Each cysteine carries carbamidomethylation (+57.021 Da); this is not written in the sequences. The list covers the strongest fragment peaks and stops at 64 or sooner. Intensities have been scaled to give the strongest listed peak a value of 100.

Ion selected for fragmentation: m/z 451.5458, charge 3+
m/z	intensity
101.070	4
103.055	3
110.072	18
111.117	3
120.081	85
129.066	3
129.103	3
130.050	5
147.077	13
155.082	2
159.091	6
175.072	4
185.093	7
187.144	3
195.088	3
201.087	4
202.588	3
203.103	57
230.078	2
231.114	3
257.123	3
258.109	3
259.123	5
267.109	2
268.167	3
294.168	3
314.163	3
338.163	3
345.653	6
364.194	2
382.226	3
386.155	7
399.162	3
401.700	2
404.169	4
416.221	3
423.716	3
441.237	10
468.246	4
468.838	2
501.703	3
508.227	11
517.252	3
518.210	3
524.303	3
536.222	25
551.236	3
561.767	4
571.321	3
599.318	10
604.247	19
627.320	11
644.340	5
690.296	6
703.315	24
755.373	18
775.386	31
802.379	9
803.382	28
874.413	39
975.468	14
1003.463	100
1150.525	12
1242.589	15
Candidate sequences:
  SSSHHPGIAEFPS (0.99)
PTMs: none | Calculated monoisotopic mass: 1351.6157 Da | Cleavages seen: 8 of 12 | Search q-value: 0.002 | Source protein: Fibrinogen alpha chain (FGA, P02671) | Protein positions: 560-572 | Precursor neutral mass: 1351.616 Da
Peak labels:
m/z 203.103: y2 +PS
m/z 175.072: b2 +SS
m/z 399.162: b4 +SH
m/z 536.222: b5 +H
m/z 690.296: b7 +PG
m/z 345.653: b7²⁺
m/z 803.382: b8 +I
m/z 874.413: b9 +A
m/z 1003.463: b10 +E
m/z 1150.525: b11 +F
m/z 185.093: y2-H2O
m/z 518.210: b5-H2O
m/z 147.077: a2
m/z 508.227: a5
m/z 775.386: a8
m/z 975.468: a10
m/z 155.082: internal PG
m/z 201.087: internal AE
m/z 268.167: internal PGI
m/z 468.246: internal PGIAE
m/z 110.072: Imm-H
m/z 120.081: Imm-F

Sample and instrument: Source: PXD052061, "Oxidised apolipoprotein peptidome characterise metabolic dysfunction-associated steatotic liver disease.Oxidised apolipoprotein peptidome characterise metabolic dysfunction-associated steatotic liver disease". Species: Homo sapiens. The analysis was done without digesting the sample with a protease. Tandem mass spectra were obtained on Q Exactive.